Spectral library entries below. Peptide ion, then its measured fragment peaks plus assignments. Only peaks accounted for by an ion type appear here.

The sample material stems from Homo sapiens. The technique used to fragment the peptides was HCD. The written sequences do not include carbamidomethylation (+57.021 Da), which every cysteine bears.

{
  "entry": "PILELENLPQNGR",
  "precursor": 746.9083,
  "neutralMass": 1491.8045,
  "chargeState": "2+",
  "peaks": [[175.119, 9, "y_1"], [183.150, 63, "a_2"], [211.144, 50, "b_2"], [243.133, 11, "internal-LE"], [324.228, 20, "b_3"], [346.183, 4, "y_3"], [356.221, 3, "internal-ILE"], [425.276, 5, "a_4"], [453.272, 34, "b_4"], [554.269, 8, "y_5-NH3"], [566.353, 11, "b_5"], [571.296, 100, "y_5"], [684.379, 19, "y_6"], [695.394, 10, "b_6"], [792.414, 4, "b_7-NH3"], [798.423, 37, "y_7"], [809.438, 4, "b_7"], [922.526, 15, "b_8"], [927.463, 49, "y_8"], [1040.550, 38, "y_9"], [1169.590, 34, "y_10"], [1282.680, 50, "y_11"]]
}
Confidence in the match: near certain

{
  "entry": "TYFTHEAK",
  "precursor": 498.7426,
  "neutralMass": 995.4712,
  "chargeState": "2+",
  "peaks": [[110.072, 3, "imm(H)"], [120.081, 5, "imm(F)"], [129.103, 3, "y_1-H2O"], [130.087, 2, "y_1-NH3"], [136.076, 13, "imm(Y)"], [147.113, 4, "y_1"], [218.151, 5, "y_2"], [237.124, 100, "a_2"], [239.113, 4, "internal-TH"], [249.099, 2, "internal-HE-H2O"], [265.119, 15, "b_2"], [267.109, 7, "internal-HE"], [320.135, 2, "internal-HEA-H2O"], [329.183, 5, "y_3-H2O"], [338.146, 2, "internal-HEA"], [347.194, 5, "y_3"], [366.688, 4, "y_6^2"], [368.159, 6, "internal-THE"], [386.183, 6, "internal-FTH"], [439.198, 4, "internal-THEA"], [448.220, 7, "y_7^2"], [484.253, 14, "y_4"], [489.738, 3, "parent-H2O^2"], [515.226, 13, "internal-FTHE"], [585.301, 21, "y_5"], [714.358, 6, "y_6-H2O"], [732.369, 57, "y_6"], [779.334, 3, "b_6"], [895.435, 5, "y_7"]]
}
Confidence in the match: near certain

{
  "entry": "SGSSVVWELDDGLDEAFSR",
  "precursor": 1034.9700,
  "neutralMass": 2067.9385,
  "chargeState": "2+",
  "peaks": [[159.092, 9, "imm(W)"], [214.082, 7, "b_3-H2O"], [232.093, 10, "b_3"], [262.151, 11, "y_2"], [301.114, 26, "b_4-H2O"], [316.129, 8, "internal-WE"], [319.124, 7, "b_4"], [390.198, 19, "a_5"], [400.182, 64, "b_5-H2O"], [409.219, 14, "y_3"], [418.192, 32, "b_5"], [480.256, 19, "y_4"], [489.265, 10, "a_6"], [499.251, 28, "b_6-H2O"], [517.261, 20, "b_6"], [609.298, 32, "y_5"], [703.339, 10, "b_7"], [724.325, 22, "y_6"], [814.373, 10, "b_8-H2O"], [832.381, 12, "b_8"], [894.429, 63, "y_8"], [1009.456, 41, "y_9"], [1124.485, 60, "y_10"], [1237.568, 71, "y_11"], [1348.606, 14, "y_12-H2O"], [1366.611, 67, "y_12"], [1552.689, 100, "y_13"], [1651.761, 38, "y_14"]]
}
Confidence in the match: very likely

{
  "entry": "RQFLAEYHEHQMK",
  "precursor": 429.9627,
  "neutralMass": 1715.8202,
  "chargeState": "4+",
  "peaks": [[110.072, 33, "imm(H)"], [120.081, 71, "imm(F)"], [129.102, 26, "y_1-H2O"], [130.086, 12, "y_1-NH3"], [136.076, 25, "imm(Y)"], [147.113, 17, "y_1"], [173.092, 20, "internal-AE-CO"], [201.087, 14, "internal-AE"], [285.167, 49, "b_2"], [404.240, 62, "a_3"], [405.190, 23, "y_6^2"], [425.458, 14, "parent-H2O^4"], [425.711, 11, "parent-H2O^4 M+1"], [432.235, 100, "b_3"], [486.721, 18, "y_7^2"], [542.239, 15, "y_8-H2O^2"], [543.274, 16, "y_4"], [545.324, 18, "b_4"], [586.761, 39, "y_9^2"], [672.310, 16, "y_5"], [809.372, 15, "y_6"]]
}
Confidence in the match: near certain